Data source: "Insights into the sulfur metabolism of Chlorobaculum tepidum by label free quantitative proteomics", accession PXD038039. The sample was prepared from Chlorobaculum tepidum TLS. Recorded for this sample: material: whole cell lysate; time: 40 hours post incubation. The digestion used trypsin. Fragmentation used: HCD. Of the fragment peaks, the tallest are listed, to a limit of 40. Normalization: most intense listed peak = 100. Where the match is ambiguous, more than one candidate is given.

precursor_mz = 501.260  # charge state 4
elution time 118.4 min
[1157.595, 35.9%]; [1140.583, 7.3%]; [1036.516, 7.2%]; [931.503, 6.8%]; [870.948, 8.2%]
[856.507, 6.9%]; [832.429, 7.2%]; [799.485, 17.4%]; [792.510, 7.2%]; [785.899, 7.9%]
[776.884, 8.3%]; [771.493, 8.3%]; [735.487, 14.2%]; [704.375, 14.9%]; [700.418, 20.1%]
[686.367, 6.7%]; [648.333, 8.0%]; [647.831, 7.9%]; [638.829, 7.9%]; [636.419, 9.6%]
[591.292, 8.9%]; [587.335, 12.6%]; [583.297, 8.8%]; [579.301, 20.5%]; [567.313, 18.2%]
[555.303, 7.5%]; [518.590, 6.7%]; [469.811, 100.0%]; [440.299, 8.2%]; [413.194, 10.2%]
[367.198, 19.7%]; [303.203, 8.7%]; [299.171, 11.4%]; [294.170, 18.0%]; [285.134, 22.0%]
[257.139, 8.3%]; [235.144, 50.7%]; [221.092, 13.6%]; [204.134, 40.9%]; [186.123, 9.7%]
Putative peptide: VYGLQFHPEVQHSLYGK
ID confidence: confident, 99%
Formula: C94H136N24O25; Explained intensity: 54%; Cleavages seen: 8 of 16; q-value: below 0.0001; Protein match: GMP synthase [glutamine-hydrolyzing] (guaA, Q8KFZ5); Taxon: Chlorobaculum tepidum; Stretches of unproven order: V1-F6, P8-E9, S13-L14, G16-K17
Marked peaks: 186.123 [y2-H2O] | 204.134 [y2] | 221.092 [internal-YG] | 235.144 [a2] | 257.139 [internal-FH-CO] | 285.134 [internal-FH] | 299.171 [internal-GLQ] | 367.198 [y3] | 413.194 [internal-QFH] | 567.313 [y5] | 579.301 [y10^2+] | 591.292 [internal-PEVQH] | 638.829 [y11-H2O^2+] | 647.831 [y11^2+] | 648.333 [y11^2+ M+1] | 686.367 [y6-H2O] | 704.375 [y6] | 776.884 [y13-NH3^2+] | 832.429 [y7] | 931.503 [y8] | 1157.595 [y10]